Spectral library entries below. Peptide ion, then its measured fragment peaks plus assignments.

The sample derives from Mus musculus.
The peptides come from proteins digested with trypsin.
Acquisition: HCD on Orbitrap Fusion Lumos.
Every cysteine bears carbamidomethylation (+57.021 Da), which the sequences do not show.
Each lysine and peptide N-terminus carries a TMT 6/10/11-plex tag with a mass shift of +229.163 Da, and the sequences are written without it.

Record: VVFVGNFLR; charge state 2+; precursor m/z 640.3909
[120.081,28] "F immonium"
[158.093,5] "y1-NH3"
[171.149,4]
[173.150,4]
[175.119,26] "y1"
[176.160,4]
[178.199,11]
[178.206,11]
[183.149,10]
[186.153,5]
[188.160,6]
[211.144,10]
[230.170,100] "tag ion"
[247.144,4]
[259.197,9]
[263.192,8]
[271.177,4] "y2-NH3"
[287.192,47]
[301.244,20] "a1"
[319.140,4] "internal GNF"
[324.228,5]
[329.239,25] "b1"
[376.276,39]
[377.239,4]
[400.312,3] "a2"
[406.266,65]
[418.246,4] "y3-NH3"
[428.307,20] "b2"
[434.260,64]
[523.345,53]
[531.313,9]
[532.288,5] "y4-NH3"
[575.376,29] "b3"
[605.349,5]
[606.337,8] "y5"
[616.402,19]
[636.429,47]
[644.397,47]
[674.444,16] "b4"
[689.437,4]
[691.448,3]
[692.446,4]
[705.404,7] "y6"
[729.486,12]
[731.466,18] "b5"
[749.513,10]
[757.481,35]
[817.513,9] "a6"
[845.509,37] "b6"
[846.565,84]
[852.473,22] "y7"
[904.549,11]
[922.559,5]
[951.541,47] "y8"
[964.581,10] "a7"
[992.577,12] "b7"
[993.633,9]
[1050.608,11]
[1050.662,7]
[1105.655,4] "b8"
[1107.634,5]
[1121.650,31]
[1123.690,15]
[1124.659,30]
How sure: 99%